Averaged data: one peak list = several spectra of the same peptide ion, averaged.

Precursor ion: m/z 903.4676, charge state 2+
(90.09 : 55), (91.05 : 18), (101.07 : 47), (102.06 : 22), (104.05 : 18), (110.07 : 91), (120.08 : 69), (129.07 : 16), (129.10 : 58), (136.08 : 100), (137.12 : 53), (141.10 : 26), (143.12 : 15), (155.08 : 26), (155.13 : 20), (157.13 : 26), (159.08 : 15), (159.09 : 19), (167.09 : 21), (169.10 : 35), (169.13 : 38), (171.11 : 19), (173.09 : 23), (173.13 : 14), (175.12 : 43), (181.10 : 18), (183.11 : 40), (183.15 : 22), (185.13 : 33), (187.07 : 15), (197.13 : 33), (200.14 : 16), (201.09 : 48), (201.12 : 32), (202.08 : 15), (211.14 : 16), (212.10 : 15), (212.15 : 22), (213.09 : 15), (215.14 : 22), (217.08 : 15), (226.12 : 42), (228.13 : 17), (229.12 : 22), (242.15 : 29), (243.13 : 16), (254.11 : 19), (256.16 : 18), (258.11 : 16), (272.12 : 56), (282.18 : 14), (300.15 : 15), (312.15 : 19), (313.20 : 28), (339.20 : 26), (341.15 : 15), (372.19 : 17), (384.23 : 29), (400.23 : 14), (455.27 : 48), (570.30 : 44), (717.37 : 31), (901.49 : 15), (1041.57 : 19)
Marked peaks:
201.09 → b2+ +EA
272.12 → b3+ +A
254.11 → b3-H2O+
102.06 → a1+
173.09 → a2+
101.07 → Imm-Q
120.08 → Imm-F
Proposed peptide: EAAIQVSNVAIFN(deam)AATGK(deam)
Match probability: 0.25
Other possibilities: EAAIQ(deam)VSNVAIFNAATGK(deam), 0.20; EAAIQVSN(deam)VAIFNAATGK(deam), 0.15
The site of the modification is ambiguous.

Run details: Organism(s): Escherichia coli. These are HCD spectra.